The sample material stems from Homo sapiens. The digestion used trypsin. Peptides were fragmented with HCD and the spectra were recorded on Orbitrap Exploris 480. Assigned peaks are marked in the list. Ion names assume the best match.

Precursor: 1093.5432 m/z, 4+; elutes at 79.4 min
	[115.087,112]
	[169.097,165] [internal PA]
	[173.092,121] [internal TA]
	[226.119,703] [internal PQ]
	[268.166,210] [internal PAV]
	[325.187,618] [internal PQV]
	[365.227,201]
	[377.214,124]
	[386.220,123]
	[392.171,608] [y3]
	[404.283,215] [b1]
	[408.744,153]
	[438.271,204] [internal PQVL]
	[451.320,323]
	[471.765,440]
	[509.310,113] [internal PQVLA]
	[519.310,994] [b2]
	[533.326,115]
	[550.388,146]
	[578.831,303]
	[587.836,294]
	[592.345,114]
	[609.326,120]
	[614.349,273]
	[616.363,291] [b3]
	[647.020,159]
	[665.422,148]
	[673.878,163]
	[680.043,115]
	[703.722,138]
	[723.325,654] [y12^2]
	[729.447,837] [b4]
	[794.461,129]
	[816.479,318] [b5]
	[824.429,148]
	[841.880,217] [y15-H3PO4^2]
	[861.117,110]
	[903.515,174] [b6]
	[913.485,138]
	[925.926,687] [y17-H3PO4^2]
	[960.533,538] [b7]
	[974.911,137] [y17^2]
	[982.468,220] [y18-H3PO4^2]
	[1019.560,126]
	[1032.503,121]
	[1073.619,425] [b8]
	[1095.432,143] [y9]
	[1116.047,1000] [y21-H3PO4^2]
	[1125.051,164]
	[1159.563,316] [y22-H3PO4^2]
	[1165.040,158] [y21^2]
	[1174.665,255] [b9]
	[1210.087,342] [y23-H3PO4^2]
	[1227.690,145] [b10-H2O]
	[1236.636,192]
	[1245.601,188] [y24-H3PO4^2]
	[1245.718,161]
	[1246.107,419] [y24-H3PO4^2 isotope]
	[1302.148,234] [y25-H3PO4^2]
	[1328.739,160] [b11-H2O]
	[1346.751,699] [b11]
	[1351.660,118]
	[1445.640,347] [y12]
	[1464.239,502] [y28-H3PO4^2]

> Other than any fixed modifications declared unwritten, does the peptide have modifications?
Yes - a TMTpro tag on the N-terminus, phosphorylation on S27, carbamidomethylation on C34 and carbamidomethylation on C37.

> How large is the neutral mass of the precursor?
4370.144 Da, the result of (m/z minus 1.00728) times 4.

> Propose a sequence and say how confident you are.
- [TMTpro]-VDPISSGLTATPQVLATSPAVLPAPAS[Phospho]PPRPFSC[Carbamidomethyl]PDC[Carbamidomethyl]GR (confidence 90%)

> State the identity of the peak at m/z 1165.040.
The annotation at m/z 1165.040 is y21^2, which stands for the last 21 residues (PAVLPAPASPPRPFSCPDCGR), charge 2+.

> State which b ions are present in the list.
b1, b2, b3, b4, b5, b6, b7, b8, b9 and b11.

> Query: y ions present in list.
y3, y9, y12, y17 and y21.